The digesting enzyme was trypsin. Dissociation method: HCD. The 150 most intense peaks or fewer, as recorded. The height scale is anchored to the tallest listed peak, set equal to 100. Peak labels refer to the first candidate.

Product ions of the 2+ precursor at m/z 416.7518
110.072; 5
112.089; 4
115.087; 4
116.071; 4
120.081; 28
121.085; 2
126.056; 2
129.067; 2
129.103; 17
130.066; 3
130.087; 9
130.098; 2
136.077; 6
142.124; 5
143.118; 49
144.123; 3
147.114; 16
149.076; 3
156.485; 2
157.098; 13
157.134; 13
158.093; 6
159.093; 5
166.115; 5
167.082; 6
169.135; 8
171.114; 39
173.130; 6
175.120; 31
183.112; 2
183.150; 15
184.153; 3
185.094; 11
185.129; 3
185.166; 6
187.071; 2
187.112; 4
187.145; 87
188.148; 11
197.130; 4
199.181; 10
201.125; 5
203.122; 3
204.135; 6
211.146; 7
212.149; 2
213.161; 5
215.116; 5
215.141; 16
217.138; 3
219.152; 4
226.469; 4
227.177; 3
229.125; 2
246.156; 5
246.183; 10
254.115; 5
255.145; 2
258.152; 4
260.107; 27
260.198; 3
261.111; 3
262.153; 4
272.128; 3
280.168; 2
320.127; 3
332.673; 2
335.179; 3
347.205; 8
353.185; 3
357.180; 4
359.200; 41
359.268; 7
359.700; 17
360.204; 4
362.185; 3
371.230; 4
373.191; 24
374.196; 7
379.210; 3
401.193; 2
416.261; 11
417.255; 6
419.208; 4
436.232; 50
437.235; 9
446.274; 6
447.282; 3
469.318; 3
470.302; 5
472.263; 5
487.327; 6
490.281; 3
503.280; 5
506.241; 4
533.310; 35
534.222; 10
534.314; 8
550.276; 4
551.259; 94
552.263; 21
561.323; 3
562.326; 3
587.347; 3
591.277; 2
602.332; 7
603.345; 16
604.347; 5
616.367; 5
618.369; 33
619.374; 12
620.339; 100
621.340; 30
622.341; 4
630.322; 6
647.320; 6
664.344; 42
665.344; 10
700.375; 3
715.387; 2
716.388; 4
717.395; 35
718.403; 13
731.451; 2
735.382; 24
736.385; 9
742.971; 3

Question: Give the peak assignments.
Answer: y_1 +K at 147.114, y_2 +V at 246.183, y_3 +I at 359.268, y_4 +Q at 487.327, y_5 +M at 618.369, y_6 +L at 731.451, b_2 +TL at 215.141, y_1-H2O at 129.103, y_1-NH3 at 130.087, y_4-H2O at 469.318, y_4-NH3 at 470.302, b_2-H2O at 197.130, a_2 at 187.145, a_2 13C at 188.148, y_5 13C at 619.374

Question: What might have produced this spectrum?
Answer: TLMQIVK (99%)

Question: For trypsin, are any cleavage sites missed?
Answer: No missed sites.